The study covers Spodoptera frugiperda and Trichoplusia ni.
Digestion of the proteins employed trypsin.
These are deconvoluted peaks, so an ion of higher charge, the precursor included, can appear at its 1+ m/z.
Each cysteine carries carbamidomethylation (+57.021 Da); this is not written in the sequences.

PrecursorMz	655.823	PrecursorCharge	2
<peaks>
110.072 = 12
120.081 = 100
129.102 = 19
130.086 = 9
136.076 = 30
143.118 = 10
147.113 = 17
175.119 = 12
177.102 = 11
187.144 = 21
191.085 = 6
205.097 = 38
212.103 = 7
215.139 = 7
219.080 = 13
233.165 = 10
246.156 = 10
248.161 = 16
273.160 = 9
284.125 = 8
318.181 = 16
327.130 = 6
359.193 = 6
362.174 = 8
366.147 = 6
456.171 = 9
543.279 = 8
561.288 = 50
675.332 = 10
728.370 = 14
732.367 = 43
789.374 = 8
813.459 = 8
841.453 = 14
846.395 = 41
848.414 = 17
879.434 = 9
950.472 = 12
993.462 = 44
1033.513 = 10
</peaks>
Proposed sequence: FGIFGNNPSETK
Certainty: almost certain
Theoretical neutral mass: 1309.6303 Da | Backbone bonds with an ion: 8 of 11 | Residues whose order the peaks leave open: F1-G2, P8-E10
What each peak is:
imm. F: 120.081
y5: 561.288
y9: 993.462
y8: 846.395
b2: 205.097
y1-H2O: 129.102
y1: 147.113
y2: 248.161
b3: 318.181
a2: 177.102
y6: 675.332
y1-NH3: 130.086
y7: 789.374
y5-H2O: 543.279
int NP: 212.103
y3-H2O: 359.193